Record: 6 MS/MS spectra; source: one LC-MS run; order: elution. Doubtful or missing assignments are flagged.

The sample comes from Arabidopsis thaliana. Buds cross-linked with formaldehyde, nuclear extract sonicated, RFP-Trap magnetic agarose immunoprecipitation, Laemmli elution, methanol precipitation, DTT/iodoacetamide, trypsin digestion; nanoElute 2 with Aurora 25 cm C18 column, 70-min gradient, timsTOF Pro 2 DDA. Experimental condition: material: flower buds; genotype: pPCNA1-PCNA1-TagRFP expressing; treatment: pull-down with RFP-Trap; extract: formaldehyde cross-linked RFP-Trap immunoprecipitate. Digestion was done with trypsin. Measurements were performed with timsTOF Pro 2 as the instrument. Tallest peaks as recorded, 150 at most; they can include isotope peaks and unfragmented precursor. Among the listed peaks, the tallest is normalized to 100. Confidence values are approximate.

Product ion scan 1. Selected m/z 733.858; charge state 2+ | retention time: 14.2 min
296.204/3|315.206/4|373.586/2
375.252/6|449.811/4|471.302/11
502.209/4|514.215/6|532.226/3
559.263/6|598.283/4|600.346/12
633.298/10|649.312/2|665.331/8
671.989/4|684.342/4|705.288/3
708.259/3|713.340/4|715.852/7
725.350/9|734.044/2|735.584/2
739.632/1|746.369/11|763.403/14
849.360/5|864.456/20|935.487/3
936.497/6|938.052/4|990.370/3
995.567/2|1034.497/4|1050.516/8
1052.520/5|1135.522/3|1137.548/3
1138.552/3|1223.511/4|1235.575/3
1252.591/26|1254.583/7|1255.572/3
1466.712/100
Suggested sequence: TLDSDATYEPAKR
Conf.: 99%
Other candidates: none found
Explained intensity: 65%
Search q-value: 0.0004
Neutral mass: 1465.701 Da
Order taken from the database: T1-L2, P10-R13
Explained peaks:
* 1466.712 = p
* 1252.591 = y11
* 864.456 = y7
* 763.403 = y6
* 600.346 = y5
* 471.302 = y4
* 746.369 = y6-17
* 725.350 = p-17(2+)
* 1050.516 = y9
* 514.215 = b5-18
* 849.360 = b8-18
* 1138.552 = y10 M+1
* 532.226 = b5
* 1137.548 = y10
* 935.487 = y8

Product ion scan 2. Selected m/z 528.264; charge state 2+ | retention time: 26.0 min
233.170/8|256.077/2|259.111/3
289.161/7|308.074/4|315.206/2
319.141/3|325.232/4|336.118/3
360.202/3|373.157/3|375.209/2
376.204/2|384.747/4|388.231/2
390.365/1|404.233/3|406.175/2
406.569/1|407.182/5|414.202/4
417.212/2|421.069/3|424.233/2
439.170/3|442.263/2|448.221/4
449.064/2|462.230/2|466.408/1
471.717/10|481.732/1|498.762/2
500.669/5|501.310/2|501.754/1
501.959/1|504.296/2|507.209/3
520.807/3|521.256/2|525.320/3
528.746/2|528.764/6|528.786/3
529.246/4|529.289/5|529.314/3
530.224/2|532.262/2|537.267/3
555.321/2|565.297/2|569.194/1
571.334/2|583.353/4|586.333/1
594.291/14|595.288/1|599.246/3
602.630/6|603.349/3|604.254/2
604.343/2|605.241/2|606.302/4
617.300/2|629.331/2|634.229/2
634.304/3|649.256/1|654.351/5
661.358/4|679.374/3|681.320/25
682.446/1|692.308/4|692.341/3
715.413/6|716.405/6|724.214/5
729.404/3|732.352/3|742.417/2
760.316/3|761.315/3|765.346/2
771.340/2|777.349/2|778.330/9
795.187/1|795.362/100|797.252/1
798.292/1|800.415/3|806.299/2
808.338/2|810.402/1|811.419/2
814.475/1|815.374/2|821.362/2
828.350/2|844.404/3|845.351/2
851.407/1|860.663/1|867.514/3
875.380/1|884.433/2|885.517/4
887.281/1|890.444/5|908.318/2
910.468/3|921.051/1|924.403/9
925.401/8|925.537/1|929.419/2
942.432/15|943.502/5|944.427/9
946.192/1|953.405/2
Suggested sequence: LFNSGNFEK
Conf.: 80%
Other candidates: none found
Neutral mass: 1054.513 Da
Explained peaks:
* 795.362 = y7
* 681.320 = y6
* 942.432 = y8
* 594.291 = y5
* 471.717 = y8(2+)
* 778.330 = y7-17
* 924.403 = y8-18
* 925.401 = y8-18 M+1
* 537.267 = y4
* 319.141 = GNF internal
* 777.349 = y7-18
* 375.209 = b3
* 462.230 = b4
* 406.175 = FNSG internal

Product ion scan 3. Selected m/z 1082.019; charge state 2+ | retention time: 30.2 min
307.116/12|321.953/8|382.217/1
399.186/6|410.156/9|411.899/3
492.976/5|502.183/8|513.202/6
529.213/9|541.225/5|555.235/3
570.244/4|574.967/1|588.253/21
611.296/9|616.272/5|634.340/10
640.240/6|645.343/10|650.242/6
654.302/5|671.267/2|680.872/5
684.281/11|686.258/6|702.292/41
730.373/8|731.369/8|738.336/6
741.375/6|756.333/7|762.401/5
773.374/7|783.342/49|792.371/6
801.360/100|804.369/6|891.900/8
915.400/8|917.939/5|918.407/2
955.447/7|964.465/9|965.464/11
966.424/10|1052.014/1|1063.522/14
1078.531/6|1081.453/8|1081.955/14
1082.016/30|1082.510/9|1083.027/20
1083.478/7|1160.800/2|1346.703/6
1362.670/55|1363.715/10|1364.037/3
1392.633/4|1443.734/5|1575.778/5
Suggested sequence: SIEEENVPTTVDSGAADTTVK
Conf.: 90%
Other candidates: none found
Explained intensity: 54%
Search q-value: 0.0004
Neutral mass: 2162.023 Da
Order taken from the database: S1-E5, P8-T10, D12-S13, G14-A15, A16-K21
Explained peaks:
* 801.360 = b7
* 1362.670 = y14
* 783.342 = b7-18
* 702.292 = b6
* 1082.016 = p(2+)
* 588.253 = b5
* 1063.522 = y11
* 684.281 = b6-18
* 634.340 = y6
* 964.465 = y10
* 1082.510 = p(2+) M+1
* 1443.734 = y15-18
* 762.401 = y8
* 1575.778 = y16
* 570.244 = b5-18

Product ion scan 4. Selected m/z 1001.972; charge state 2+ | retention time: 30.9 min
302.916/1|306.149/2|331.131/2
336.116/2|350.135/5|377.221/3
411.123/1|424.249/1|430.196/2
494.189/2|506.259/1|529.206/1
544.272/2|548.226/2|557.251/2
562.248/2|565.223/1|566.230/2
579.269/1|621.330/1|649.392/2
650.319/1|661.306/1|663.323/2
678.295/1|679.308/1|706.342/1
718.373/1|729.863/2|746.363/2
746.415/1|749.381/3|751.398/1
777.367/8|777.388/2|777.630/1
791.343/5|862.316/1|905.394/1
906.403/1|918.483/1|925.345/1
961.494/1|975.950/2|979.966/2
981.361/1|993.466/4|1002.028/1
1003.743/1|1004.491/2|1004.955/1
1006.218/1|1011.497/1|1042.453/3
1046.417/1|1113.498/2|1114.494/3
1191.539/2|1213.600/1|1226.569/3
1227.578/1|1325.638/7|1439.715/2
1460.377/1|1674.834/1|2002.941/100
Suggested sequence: ASGDYAIVIAHNPDSDTTR
Conf.: 99%
Other candidates: none found
Explained intensity: 73%
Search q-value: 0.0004
Protein match: Large ribosomal subunit protein uL2z (RPL8A, P46286)
Neutral mass: 2001.929 Da
Order taken from the database: A1-D4, P13-D14, S15-D16, T17-R19
Explained peaks:
* 2002.941 = p
* 1325.638 = y12
* 791.343 = y7
* 350.135 = DYA internal
* 993.466 = p-17(2+)
* 1226.569 = y11
* 749.381 = a8
* 1042.453 = y9
* 377.221 = y3
* 494.189 = b5
* 336.116 = GDY internal
* 331.131 = b4
* 557.251 = y10(2+)
* 777.388 = b8
* 562.248 = y5-17
* 1113.498 = y10
* 663.323 = y12(2+)
* 961.494 = b10
* 579.269 = y5
* 565.223 = b6
* 678.295 = b7
* 905.394 = y8
* 906.403 = y8 M+1
* 1227.578 = y11 M+1

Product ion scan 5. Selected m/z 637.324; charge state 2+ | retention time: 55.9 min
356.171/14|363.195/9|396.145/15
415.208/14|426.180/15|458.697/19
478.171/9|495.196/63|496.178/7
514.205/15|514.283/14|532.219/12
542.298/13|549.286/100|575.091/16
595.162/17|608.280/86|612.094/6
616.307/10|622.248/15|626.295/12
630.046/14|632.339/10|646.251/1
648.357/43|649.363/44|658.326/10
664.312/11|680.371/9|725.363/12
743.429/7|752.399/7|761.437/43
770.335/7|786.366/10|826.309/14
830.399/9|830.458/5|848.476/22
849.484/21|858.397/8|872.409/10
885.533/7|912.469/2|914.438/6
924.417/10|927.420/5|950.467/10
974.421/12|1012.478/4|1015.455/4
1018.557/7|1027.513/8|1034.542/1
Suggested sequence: [-17.0265]-QQWSLVSVESK
Conf.: 99%
Other candidates: none found
Explained intensity: 51%
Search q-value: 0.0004
Neutral mass: 1272.633 Da
Order taken from the database: Q1-Q2, S7-V8, E9-K11
Explained peaks:
* 549.286 = y5
* 608.280 = b5-18
* 495.196 = b4-18
* 648.357 = y6
* 761.437 = y7
* 848.476 = y8
* 849.484 = y8 M+1
* 426.180 = b3
* 725.363 = b6
* 626.295 = b5
* 363.195 = y3
* 743.429 = y7-18
* 496.178 = b4-17
* 830.458 = y8-18
* 1034.542 = y9

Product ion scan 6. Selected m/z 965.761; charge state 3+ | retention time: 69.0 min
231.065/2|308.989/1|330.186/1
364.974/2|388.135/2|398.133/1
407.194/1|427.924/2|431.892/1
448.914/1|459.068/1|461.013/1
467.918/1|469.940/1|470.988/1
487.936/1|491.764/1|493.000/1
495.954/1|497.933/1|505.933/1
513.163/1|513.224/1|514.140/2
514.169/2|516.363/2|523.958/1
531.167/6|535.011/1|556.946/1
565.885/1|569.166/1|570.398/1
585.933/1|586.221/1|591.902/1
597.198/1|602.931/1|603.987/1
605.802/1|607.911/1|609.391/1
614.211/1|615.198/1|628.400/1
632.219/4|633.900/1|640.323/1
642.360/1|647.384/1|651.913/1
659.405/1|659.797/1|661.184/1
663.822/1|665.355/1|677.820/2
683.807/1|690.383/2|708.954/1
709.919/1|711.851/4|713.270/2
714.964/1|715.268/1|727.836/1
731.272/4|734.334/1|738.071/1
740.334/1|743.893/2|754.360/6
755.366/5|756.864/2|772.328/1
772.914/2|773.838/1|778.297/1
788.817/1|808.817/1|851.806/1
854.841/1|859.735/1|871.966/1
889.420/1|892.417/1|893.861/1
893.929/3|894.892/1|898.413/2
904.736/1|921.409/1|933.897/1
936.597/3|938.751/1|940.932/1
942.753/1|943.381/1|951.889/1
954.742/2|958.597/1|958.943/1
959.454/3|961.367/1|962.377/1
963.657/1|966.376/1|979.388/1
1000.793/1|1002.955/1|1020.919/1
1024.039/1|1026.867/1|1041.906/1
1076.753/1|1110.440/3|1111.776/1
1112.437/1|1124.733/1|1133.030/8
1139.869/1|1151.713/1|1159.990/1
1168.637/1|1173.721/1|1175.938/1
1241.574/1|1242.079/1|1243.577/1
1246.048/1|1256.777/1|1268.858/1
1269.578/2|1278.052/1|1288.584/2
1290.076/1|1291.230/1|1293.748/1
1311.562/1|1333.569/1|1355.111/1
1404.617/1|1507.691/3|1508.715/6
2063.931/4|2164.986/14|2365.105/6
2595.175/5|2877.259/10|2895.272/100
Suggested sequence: ADDGGDTVTFMFESPTQDKIADFEMK
Conf.: 90%
Other candidates: none found
Explained intensity: 46%
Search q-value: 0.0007
Protein match: Proliferating cellular nuclear antigen 1 (PCNA, Q9M7Q7)
Neutral mass: 2894.261 Da
Order taken from the database: A1-D2, D3-D6, F12-S14, P15-I20, A21-F23, E24-K26
Explained peaks:
* 2895.272 = p
* 2164.986 = y18
* 531.167 = b6
* 2365.105 = y20
* 711.851 = y12(2+)
* 632.219 = b7
* 731.272 = b8
* 2063.931 = y17
* 1110.440 = b11
* 713.270 = b8-18
* 1288.584 = y23-18(2+)
* 979.388 = b10
* 398.133 = b5-18
* 513.163 = b6-18
* 614.211 = b7-18
* 740.334 = y6
* 407.194 = y3
* 958.943 = y16(2+)
* 1355.111 = y24(2+)